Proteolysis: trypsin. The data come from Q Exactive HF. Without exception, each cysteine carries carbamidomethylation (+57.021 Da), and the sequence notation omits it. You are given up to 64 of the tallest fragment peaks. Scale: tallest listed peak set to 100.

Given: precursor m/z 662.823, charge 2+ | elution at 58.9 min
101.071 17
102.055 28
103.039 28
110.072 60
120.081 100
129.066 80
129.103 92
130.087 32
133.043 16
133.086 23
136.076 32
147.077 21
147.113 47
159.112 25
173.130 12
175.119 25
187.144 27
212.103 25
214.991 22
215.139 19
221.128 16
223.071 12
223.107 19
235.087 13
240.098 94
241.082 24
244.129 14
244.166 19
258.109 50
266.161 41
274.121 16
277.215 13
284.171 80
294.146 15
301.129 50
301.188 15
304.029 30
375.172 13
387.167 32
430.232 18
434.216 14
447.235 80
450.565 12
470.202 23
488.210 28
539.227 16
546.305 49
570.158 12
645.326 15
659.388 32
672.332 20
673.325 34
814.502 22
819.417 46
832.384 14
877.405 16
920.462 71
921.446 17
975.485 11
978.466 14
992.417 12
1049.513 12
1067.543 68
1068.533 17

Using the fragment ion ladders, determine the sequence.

The 2+ precursor ion, m/z 662.823, has neutral mass 1323.631 Da.

y series read C-terminus first; origin at water plus a proton (19.018):
y1 147.113: +128.095 = K
y2 284.171: +137.058 = H
y3 447.235: +163.064 = Y
y4 546.305: +99.070 = V
y5 659.388: +113.083 = L/I
y6 819.417: +160.029 = C(+57.02)
y7 920.462: +101.045 = T
y8 1067.543: +147.081 = F
Interval from the last y ion to the full peptide (MH+): 257.10 = a gap consistent with C(+57.02) + P, or E + Q

Putting the steps together: (257.10 Da)FTCLVYHK. This is not a full sequence. L = Leu or Ile.

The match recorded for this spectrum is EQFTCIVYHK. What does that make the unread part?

EQ accounts for the 257.10 gap (calc. 257.101).
Whole peptide: calculated 1323.628 Da, measured 1323.631.

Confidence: 99%
Peak labels: {"101.071": "Imm-Q", "102.055": "a1", "110.072": "Imm-H", "120.081": "Imm-F", "129.103": "y1-H2O", "130.087": "y1-NH3", "133.043": "Imm-C(cam)", "136.076": "Imm-Y", "147.113": "y1", "240.098": "b2-H2O", "241.082": "b2-NH3", "258.109": "b2", "266.161": "y2-H2O", "274.121": "internal CI", "284.171": "y2", "301.129": "internal YH", "375.172": "internal TCI", "387.167": "b3-H2O", "447.235": "y3", "488.210": "b4-H2O", "546.305": "y4", "659.388": "y5", "819.417": "y6", "920.462": "y7", "1049.513": "y8-H2O", "1067.543": "y8"}